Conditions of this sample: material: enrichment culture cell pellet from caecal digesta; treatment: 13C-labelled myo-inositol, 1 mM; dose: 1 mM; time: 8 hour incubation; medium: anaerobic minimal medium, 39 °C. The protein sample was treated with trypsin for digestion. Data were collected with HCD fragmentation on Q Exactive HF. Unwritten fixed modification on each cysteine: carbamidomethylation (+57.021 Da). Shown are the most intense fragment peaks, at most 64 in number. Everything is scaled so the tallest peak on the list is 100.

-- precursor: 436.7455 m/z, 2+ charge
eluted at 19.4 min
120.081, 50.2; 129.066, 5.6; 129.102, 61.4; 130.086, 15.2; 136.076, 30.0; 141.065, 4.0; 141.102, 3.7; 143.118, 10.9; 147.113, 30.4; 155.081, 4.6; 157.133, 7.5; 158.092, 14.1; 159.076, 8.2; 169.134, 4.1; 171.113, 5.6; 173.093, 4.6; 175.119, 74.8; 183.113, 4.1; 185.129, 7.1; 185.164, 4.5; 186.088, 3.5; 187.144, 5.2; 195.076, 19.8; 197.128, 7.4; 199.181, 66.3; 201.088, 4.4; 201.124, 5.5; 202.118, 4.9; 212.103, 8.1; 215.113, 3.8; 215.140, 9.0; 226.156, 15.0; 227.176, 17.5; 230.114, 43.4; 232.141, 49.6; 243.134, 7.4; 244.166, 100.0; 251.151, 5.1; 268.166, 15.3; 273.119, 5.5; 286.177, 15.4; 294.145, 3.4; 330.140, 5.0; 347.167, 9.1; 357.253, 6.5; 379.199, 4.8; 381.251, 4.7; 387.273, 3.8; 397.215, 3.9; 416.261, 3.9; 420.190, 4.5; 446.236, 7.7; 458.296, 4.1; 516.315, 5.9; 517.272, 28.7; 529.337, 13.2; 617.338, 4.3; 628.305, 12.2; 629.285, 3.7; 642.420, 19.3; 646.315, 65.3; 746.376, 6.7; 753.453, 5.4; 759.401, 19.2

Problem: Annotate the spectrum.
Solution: 199.181 a2, 646.315 y5, 129.102 y1-H2O, 147.113 y1, 517.272 y4, 759.401 y6, 227.176 b2, 130.086 y1-NH3, 628.305 y5-H2O, 629.285 y5-NH3

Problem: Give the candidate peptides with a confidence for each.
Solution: {"LLEQQNK": "very likely, 90%"}